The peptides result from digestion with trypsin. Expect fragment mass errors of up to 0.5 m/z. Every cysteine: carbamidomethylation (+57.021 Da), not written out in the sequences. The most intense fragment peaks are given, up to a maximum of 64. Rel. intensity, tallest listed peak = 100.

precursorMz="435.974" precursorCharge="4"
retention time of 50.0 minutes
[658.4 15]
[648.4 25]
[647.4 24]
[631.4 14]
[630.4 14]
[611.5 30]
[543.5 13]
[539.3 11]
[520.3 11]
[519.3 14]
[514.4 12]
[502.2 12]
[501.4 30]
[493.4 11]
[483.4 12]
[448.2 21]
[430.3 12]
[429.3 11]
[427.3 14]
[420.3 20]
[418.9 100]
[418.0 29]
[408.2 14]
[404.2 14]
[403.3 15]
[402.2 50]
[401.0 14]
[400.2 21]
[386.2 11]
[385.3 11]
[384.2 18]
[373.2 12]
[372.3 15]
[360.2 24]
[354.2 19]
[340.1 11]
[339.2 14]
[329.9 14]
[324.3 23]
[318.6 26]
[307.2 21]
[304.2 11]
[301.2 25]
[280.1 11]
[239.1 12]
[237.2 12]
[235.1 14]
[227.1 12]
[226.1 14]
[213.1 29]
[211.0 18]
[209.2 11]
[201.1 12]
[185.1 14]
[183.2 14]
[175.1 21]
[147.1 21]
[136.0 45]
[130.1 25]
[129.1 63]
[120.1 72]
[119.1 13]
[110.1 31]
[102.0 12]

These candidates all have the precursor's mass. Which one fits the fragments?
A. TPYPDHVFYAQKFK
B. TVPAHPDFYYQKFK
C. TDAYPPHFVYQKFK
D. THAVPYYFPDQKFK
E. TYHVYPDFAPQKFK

E, namely TYHVYPDFAPQKFK.

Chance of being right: 98%
Peak annotations:
imm(F): 120.1
y1-H2O: 129.1
b3: 402.2
imm(Y): 136.0
imm(H): 110.1
b4: 501.4
y5: 647.4
y1: 147.1
b3 iso1: 403.3
b4 iso1: 502.2